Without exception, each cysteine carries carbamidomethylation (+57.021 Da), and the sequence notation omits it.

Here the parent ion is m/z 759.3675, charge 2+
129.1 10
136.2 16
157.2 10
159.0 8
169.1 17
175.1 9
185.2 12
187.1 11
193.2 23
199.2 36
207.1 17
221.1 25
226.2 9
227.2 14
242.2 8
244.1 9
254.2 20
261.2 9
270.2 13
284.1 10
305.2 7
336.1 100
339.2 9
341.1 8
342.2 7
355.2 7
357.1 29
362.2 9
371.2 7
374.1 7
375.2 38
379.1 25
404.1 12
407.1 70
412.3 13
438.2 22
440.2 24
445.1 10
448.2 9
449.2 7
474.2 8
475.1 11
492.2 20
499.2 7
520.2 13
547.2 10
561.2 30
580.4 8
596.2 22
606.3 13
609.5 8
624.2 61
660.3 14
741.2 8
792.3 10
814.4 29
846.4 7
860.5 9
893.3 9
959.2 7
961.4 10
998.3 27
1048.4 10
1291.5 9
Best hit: GYDAIPSPGVWPATS
Estimated probability: 99%
Modifications: none | Calculated monoisotopic mass: 1516.7198 Da | Share of listed intensity explained: 43% | From protein: Uncharacterized protein (SPN3US_0210, G5DEV3) | Residues: 109-123 | Residues whose order the peaks leave open: G1-Y2, P6-S7, P8-G9, P12-A13, T14-S15
Interpreted peaks: 136.2 Y immonium | 159.0 W immonium | 193.2 a2 | 207.1 y2 | 221.1 b2 | 336.1 b3 | 357.1 y4-18 | 375.2 y4 | 379.1 a4 | 407.1 b4 | 492.2 a5 | 520.2 b5 | 561.2 y5 | 660.3 y6 | 814.4 y8

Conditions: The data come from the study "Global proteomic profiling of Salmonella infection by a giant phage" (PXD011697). The sample under study is from Salmonella phage SPN3US. Recorded for this sample: material: cells; medium: M9CA medium with glucose. Digested with trypsin. Mass spectrometer used: Orbitrap Fusion Lumos. The fragment scans are low resolution (about ±0.5 m/z).